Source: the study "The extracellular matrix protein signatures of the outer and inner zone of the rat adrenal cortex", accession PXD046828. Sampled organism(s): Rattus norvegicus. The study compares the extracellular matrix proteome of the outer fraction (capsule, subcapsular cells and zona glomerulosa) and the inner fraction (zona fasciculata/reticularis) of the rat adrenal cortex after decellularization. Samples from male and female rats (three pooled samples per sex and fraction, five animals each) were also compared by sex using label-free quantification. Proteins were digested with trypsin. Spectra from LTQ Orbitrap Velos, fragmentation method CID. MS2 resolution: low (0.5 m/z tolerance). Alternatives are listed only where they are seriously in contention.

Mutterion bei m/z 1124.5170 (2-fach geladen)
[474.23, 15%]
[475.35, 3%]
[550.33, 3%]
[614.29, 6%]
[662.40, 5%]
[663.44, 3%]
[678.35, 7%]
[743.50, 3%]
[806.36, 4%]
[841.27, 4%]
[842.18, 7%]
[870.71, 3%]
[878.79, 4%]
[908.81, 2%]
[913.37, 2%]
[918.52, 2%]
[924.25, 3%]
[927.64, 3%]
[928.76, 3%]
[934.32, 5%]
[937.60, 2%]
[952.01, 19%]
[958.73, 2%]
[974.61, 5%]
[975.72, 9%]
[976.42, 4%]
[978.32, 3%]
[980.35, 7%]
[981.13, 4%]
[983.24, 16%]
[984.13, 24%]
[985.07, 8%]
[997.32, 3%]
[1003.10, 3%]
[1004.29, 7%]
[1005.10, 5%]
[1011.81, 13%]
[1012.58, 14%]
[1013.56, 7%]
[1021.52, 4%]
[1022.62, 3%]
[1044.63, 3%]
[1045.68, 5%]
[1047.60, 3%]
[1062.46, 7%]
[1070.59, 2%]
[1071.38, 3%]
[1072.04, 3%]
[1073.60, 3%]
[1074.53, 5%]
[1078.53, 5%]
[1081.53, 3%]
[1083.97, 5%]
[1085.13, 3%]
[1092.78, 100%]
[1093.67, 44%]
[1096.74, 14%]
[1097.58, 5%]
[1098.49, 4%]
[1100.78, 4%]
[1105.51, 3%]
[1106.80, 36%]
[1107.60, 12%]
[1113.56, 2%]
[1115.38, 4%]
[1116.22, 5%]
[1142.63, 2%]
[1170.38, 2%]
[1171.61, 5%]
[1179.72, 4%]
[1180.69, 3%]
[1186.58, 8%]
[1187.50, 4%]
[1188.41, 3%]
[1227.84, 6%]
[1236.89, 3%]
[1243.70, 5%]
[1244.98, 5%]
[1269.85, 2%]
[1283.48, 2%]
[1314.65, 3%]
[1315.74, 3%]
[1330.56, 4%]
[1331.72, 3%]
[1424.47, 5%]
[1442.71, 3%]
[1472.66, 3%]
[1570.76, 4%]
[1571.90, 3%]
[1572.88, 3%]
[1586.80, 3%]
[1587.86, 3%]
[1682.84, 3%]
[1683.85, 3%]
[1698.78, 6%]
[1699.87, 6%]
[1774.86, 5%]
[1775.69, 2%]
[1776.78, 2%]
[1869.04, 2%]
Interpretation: GPAGPP(ox)GPP(ox)GTSGPP(ox)GLQGM(ox)P(ox)GER [possible, 50%]; alternatively GPAGPP(ox)GP(ox)PGTSGPP(ox)GLQGM(ox)P(ox)GER [unlikely, 10%]; alternatively GPAGPP(ox)GP(ox)P(ox)GTSGPPGLQGM(ox)P(ox)GER [unlikely, 5%]; alternatively something else [unlikely, 35%]
Observed mass: 2247.019 Da
Annotated peaks (first sequence): y4 = 474.23, b7 = 550.33, y6 = 678.35, y7 = 806.36, b11 = 918.52, y9 = 976.42, y20^2+ = 983.24, y21^2+ = 1011.81, b13 = 1062.46, y11 = 1186.58, y11 isotope = 1187.50, y13 = 1330.56, y13 isotope = 1331.72, b17 = 1442.71, b18 = 1570.76, b18 isotope = 1571.90, y17 = 1698.78, y17 isotope = 1699.87, b20 = 1774.86, b20 isotope = 1775.69